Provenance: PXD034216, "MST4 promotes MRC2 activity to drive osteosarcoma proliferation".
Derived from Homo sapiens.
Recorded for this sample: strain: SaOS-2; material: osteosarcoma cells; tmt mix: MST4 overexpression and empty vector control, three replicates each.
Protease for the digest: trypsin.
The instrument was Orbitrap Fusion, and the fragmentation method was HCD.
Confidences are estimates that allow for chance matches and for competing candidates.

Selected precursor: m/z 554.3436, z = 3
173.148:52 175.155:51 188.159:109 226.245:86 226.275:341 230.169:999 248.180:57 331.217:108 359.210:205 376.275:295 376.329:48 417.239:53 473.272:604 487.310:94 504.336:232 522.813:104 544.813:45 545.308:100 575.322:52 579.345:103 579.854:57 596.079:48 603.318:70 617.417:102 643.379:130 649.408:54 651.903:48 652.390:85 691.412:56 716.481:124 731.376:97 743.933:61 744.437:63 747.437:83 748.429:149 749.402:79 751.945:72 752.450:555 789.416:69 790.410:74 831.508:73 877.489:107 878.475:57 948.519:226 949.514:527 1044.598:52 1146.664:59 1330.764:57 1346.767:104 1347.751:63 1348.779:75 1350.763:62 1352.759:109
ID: [TMT6plex]-ENK[TMT6plex]DVIQK[TMT6plex], probability 99%
Mods: a TMT 6/10/11-plex tag on the N-terminus, a TMT 6/10/11-plex tag on K3 and a TMT 6/10/11-plex tag on K8
Chemical formula: C65[13C]12H132N15[15N]3O21
Precursor mass error: -2.3 ppm
Intensity explained: 44%
Bonds covered: 6 of 7
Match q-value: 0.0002
From protein: CDK-activating kinase assembly factor MAT1 (MNAT1, P51948)
Residues: 128-135
Organism: Homo sapiens
Explained peaks: cleaved tag (230.17), b4 2+ (473.27), y1 (376.28), y2 (504.34), b1 (359.21), b7 2+ (643.38), y4 (716.48), a1 (331.22), b5 2+ (522.81), b6 2+ (579.35), y3 (617.42), y2-NH3 (487.31), y5 (831.51), b5 (1044.60), y7 2+ (651.90)